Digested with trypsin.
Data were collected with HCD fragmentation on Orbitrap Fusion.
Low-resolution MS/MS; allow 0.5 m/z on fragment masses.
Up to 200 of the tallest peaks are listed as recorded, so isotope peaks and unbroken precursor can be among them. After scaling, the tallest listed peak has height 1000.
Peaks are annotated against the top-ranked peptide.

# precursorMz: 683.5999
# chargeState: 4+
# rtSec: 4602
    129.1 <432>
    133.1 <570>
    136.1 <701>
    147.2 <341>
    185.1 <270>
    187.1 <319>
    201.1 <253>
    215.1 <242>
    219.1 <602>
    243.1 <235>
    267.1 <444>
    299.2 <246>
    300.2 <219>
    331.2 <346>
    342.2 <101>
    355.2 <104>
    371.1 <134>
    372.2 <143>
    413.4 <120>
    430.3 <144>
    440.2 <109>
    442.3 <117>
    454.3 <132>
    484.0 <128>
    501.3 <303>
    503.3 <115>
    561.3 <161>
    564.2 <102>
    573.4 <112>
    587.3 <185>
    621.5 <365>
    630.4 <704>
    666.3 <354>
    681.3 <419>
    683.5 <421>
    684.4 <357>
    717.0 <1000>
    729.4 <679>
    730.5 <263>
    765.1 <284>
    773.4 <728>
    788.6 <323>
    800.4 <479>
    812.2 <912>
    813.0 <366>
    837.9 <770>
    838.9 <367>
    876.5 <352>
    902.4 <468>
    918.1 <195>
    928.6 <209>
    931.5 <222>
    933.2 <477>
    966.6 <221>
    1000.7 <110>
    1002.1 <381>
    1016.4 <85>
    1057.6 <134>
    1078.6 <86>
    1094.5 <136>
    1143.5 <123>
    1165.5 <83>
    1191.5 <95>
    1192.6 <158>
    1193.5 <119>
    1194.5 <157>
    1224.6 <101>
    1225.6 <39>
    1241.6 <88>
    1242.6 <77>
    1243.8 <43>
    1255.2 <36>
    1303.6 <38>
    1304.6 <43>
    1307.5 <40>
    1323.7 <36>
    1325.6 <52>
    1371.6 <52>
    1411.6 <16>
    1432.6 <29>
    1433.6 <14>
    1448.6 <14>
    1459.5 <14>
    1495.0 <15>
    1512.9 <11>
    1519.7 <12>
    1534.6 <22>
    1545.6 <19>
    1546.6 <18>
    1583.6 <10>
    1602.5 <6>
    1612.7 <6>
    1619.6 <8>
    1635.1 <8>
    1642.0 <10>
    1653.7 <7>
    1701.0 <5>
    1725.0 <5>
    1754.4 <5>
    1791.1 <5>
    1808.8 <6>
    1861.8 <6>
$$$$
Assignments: 129.1 [y1-H2O], 147.2 [y1], 201.1 [y2-NH3], 215.1 [a2], 243.1 [b2], 331.2 [y3], 355.2 [b3-NH3], 372.2 [b3], 430.3 [y4], 501.3 [y5], 630.4 [y6], 681.3 [b11(2+)], 717.0 [b12(2+)], 729.4 [y7], 730.5 [y7 M+1], 773.4 [b13(2+)], 800.4 [y8], 837.9 [b14(2+)], 902.4 [b15(2+)], 928.6 [y9], 966.6 [b16(2+)], 1002.1 [b17(2+)], 1057.6 [y10], 1192.6 [b21-NH3(2+) or b21-H2O(2+)], 1432.6 [b12], 1433.6 [b12 M+1]
Likeliest peptide: NKELM(ox)DNMRNVALEEQAVEAVLAK
Confidence: tentative
Lower-ranked matches: NKELMDNM(ox)RNVALEEQAVEAVLAK (tentative)
Positional isomers that this scan does not fully resolve.
Precursor neutral mass: 2730.370 Da